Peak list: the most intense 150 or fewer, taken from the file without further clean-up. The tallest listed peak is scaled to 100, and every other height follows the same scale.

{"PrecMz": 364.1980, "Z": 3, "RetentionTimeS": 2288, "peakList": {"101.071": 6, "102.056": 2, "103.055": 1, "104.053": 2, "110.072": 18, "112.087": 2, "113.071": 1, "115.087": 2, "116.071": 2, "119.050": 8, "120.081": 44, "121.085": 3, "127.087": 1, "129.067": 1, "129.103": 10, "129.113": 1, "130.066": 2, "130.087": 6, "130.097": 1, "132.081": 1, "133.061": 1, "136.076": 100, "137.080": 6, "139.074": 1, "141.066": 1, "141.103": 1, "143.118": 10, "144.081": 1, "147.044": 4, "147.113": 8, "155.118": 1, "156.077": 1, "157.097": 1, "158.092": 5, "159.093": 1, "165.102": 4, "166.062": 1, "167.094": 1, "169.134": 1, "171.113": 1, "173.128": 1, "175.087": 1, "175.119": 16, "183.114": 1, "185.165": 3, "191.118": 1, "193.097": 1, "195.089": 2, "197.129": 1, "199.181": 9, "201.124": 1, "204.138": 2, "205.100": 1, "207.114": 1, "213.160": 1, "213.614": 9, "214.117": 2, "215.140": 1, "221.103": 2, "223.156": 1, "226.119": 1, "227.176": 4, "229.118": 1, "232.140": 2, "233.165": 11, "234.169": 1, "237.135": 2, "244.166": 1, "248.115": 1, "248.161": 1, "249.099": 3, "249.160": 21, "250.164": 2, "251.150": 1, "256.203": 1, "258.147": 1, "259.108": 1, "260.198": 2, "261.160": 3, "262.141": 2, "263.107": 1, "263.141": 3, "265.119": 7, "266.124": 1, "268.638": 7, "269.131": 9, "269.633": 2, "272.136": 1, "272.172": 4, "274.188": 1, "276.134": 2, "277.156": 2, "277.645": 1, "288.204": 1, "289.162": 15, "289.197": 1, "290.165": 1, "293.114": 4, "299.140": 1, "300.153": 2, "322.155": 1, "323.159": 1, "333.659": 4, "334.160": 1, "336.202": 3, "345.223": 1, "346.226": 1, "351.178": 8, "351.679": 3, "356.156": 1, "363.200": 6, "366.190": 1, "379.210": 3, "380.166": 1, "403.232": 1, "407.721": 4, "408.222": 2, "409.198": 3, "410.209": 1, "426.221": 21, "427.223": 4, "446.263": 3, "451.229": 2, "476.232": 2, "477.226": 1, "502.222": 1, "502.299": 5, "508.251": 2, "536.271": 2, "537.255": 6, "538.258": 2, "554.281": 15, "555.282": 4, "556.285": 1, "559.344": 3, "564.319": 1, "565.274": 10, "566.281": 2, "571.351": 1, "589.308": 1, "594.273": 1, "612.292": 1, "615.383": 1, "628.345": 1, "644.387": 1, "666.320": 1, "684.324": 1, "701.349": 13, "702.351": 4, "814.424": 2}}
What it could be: {"YILFQHGGR": "99%"}
Calculated monoisotopic mass: 1089.5720 Da; Precursor mass error: +0.2 ppm; Residues whose order the peaks leave open: Y1-I2
Ions assigned: 175.119 -> y1 | 232.140 -> y2 | 289.162 -> y3 | 426.221 -> y4 | 213.614 -> y4++ | 554.281 -> y5 | 277.645 -> y5++ | 701.349 -> y6 | 351.178 -> y6++ | 407.721 -> y7++ | 277.156 -> b2 | 158.092 -> y1-NH3 | 272.136 -> y3-NH3 | 409.198 -> y4-NH3 | 205.100 -> y4-NH3++ | 537.255 -> y5-NH3 | 269.131 -> y5-NH3++ | 684.324 -> y6-NH3 | 249.160 -> a2 | 167.094 -> internal HG-CO | 195.089 -> internal HG | 199.181 -> internal IL-CO | 227.176 -> internal IL | 233.165 -> internal LF-CO | 261.160 -> internal LF | 266.124 -> internal QH | 276.134 -> internal FQ | 380.166 -> internal QHGG | 101.071 -> imm. Q | 110.072 -> imm. H | 112.087 -> imm. R-NH3 | 120.081 -> imm. F | 129.113 -> imm. R | 136.076 -> imm. Y | 121.085 -> imm. F M+1 | 137.080 -> imm. Y M+1 | 214.117 -> y4++ M+1 | 234.169 -> internal LF-CO M+1 | 250.164 -> a2 M+1 | 269.633 -> y5-NH3++ M+1 | 290.165 -> y3 M+1 | 351.679 -> y6++ M+1 | 408.222 -> y7++ M+1 | 427.223 -> y4 M+1 | 538.258 -> y5-NH3 M+1 | 555.282 -> y5 M+1 | 556.285 -> y5 M+2 | 702.351 -> y6 M+1

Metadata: The specimen is from Homo sapiens. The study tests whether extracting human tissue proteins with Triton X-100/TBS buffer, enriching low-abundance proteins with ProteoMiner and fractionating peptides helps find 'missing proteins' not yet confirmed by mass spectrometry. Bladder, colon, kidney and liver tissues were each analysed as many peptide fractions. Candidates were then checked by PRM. Conditions of this sample: material: liver tissue; method: LC-MS/MS, Q Exactive HF. Cleaved with trypsin. Fragmentation was done with HCD.